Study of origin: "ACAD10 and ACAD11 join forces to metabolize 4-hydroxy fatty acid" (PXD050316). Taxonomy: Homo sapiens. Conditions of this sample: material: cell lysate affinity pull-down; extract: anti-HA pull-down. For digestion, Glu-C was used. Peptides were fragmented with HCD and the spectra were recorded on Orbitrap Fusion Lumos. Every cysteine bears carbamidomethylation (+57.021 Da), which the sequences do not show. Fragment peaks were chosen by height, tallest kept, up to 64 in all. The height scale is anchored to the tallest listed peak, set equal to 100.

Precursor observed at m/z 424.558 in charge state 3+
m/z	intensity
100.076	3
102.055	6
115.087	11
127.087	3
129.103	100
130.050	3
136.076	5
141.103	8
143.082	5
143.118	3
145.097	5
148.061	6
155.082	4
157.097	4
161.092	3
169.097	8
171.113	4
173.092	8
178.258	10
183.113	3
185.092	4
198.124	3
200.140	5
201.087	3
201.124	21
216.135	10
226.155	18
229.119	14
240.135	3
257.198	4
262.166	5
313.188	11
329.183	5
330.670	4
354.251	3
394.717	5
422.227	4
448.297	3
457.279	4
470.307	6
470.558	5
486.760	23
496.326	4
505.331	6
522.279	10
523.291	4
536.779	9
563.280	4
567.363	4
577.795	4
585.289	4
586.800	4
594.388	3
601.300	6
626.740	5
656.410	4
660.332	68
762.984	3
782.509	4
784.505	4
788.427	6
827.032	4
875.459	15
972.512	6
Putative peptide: VEAPSKPARTSE
Chance of being right: 0.99
Other candidates: none found
Elemental formula: C53H90N16O20; Monoisotopic mass: 1270.6517 Da; Matched intensity: 38%; Backbone bonds with an ion: 8 of 11; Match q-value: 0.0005; Protein: Uncharacterized protein C11orf98 (C11orf98, E9PRG8); Taxon: Homo sapiens; Order not fixed by the main ion series: A8-S11
Fragment annotation: imm E 102.055; y1-H2O 130.050; y1 148.061; a2 201.124; b2 229.119; int PSK 313.188; y6²⁺ 330.670; y7²⁺ 394.717; y9²⁺ 486.760; y10²⁺ 522.279; y5 563.280; y11-H2O²⁺ 577.795; y11²⁺ 586.800; y6 660.332; y7 788.427; y8 875.459; y9 972.512